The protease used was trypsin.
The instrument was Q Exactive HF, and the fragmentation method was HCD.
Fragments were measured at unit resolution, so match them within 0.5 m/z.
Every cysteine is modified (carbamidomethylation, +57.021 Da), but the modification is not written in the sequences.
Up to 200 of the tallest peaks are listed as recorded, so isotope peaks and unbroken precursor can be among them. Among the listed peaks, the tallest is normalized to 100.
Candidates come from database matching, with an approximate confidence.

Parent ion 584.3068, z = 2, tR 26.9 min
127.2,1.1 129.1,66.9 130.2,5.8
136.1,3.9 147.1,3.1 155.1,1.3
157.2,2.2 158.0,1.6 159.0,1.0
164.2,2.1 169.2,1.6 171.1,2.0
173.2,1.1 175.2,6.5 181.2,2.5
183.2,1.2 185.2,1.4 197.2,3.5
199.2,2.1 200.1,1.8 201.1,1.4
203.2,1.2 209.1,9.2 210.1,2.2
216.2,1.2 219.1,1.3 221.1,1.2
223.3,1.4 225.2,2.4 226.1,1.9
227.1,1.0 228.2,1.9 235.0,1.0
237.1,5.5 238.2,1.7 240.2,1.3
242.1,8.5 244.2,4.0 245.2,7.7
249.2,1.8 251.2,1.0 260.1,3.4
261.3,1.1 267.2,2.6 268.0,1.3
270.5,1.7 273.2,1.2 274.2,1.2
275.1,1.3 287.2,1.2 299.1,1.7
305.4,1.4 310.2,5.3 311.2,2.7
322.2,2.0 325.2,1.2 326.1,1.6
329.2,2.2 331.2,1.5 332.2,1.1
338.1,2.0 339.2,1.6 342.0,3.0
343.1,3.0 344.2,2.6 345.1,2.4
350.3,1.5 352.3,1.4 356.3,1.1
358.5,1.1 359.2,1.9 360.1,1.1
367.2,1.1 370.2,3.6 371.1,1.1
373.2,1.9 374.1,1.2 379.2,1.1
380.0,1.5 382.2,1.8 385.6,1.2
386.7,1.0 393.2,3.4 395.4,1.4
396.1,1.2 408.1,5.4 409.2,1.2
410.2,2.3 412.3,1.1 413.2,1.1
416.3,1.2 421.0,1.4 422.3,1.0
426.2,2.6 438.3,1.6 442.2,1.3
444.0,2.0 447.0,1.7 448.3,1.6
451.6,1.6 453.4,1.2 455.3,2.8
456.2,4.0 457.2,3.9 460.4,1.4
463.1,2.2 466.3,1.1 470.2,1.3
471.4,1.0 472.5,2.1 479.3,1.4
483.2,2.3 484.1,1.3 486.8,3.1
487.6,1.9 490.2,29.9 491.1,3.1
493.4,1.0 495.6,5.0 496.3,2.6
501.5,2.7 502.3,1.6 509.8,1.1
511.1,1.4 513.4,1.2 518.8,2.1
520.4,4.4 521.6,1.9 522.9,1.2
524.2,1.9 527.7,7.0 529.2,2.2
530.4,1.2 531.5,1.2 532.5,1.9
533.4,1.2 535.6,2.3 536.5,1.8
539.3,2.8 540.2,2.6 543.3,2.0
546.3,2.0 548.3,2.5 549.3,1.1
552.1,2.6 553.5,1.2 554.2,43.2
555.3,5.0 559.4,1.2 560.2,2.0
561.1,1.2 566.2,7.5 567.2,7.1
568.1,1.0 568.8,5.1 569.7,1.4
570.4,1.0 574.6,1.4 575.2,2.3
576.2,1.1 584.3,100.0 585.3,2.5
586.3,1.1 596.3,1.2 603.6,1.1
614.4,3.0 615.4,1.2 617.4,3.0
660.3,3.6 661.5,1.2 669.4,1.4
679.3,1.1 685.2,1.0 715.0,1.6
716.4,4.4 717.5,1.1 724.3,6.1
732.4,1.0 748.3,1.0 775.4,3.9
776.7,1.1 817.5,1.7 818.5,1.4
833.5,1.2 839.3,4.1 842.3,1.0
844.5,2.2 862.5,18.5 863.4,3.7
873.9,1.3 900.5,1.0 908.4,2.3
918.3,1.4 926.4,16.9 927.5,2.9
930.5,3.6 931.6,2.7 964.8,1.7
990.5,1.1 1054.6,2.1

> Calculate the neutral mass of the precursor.
1166.599 Da; that is (m/z − 1.00728) times 2.

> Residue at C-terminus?
Lysine (K).

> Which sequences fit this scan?
LKSDGIPM[Oxidation]YK - very strong, 99%

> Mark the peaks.
m/z 147.1: y1+
m/z 310.2: y2+
m/z 457.2: y3+
m/z 554.2: y4+
m/z 724.3: y6+
m/z 926.4: y8+
m/z 1054.6: y9+
m/z 527.7: y9++
m/z 242.1: b2+
m/z 329.2: b3+
m/z 614.4: b6+
m/z 129.1: y1-H2O+
m/z 908.4: y8-H2O+
m/z 426.2: b4-H2O+
m/z 483.2: b5-H2O+
m/z 136.1: immonium Y
m/z 555.3: y4+ isotope
m/z 615.4: b6+ isotope
m/z 927.5: y8+ isotope

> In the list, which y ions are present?
y1, y2, y3, y4, y6, y8 and y9.

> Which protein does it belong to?
Testin (TES, Q9UGI8), residues 79 to 88.

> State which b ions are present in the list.
b2, b3 and b6.